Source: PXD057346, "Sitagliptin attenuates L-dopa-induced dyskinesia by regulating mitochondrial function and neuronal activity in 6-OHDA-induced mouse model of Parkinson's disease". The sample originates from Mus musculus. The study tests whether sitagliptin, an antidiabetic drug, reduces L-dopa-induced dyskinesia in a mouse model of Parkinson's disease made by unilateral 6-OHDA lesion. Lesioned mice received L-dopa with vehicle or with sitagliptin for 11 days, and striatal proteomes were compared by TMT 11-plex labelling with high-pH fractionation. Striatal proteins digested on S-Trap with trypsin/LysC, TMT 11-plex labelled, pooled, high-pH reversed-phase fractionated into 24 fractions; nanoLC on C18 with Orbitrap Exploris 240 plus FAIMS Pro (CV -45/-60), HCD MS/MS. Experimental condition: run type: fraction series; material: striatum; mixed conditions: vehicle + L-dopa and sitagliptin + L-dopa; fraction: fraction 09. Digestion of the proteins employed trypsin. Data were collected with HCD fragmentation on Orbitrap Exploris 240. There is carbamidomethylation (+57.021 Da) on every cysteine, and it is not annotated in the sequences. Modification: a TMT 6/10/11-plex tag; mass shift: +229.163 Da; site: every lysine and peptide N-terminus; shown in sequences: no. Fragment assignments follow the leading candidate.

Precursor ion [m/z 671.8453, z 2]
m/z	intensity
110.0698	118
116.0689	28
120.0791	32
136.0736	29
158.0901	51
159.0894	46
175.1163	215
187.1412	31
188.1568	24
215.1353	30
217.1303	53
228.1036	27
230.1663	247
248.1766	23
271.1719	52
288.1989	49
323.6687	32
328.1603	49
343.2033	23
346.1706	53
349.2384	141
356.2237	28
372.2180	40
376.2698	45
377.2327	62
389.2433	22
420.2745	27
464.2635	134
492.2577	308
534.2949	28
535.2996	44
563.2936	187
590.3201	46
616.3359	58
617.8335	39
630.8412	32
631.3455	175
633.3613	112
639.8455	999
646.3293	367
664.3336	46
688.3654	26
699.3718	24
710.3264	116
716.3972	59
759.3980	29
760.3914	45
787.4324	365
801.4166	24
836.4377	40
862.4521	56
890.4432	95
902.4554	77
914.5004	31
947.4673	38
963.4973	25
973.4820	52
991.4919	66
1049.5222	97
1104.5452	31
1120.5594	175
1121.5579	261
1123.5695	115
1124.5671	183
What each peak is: 175.12: y1 +R; 288.20: y2 +L; 389.24: y3 +T; 633.36: y5 +PF; 377.23: b1 +F; 492.26: b2 +D; 563.29: b3 +A; 710.33: b4 +M(ox); 158.09: y1-NH3; 271.17: y2-NH3; 372.22: y3-NH3; 616.34: y5-NH3; 716.40: y6-CH4SO; 787.43: y7-CH4SO; 902.46: y8-CH4SO; 646.33: b4-CH4SO; 890.44: b6-CH4SO; 991.49: b7-CH4SO; 349.24: a1; 464.26: a2; 535.30: a3; 639.85: prec-CH4SO^2; 328.16: PFT-H2O internal; 346.17: PFT internal; 120.08: imm(F); 230.17: intact tag
Assignment: FDAM(ox)PFTLR 0.99
Taxon: Mus musculus; Stretches of unproven order: P5-F6